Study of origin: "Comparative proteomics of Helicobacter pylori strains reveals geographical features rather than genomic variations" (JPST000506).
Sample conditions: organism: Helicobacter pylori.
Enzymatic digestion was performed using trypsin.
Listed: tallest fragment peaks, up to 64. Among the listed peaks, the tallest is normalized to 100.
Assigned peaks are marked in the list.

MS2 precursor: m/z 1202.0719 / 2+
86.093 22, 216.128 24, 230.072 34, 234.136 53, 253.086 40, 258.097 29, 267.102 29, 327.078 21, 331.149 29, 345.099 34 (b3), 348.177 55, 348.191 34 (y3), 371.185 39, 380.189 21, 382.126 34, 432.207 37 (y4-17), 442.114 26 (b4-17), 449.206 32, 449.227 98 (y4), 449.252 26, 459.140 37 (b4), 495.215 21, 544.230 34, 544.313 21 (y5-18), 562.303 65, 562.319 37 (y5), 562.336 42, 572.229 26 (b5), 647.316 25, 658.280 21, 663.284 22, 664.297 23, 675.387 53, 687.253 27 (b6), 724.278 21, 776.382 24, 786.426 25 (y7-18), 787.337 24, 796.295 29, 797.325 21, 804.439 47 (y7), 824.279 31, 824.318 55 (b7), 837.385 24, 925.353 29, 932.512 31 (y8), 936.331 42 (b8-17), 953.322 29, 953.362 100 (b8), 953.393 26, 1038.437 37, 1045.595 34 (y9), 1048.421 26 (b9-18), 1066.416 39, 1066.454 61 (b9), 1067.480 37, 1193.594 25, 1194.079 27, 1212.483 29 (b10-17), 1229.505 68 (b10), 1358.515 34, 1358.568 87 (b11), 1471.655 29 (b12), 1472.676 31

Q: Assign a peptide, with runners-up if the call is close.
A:
1. NDDNIDHEIYELQEILTNSK [almost certain, 99%]

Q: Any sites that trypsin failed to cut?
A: No missed cleavages.

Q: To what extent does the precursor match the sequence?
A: The theoretical value, m/z 1202.0692, yields a relative error of +2.3 ppm.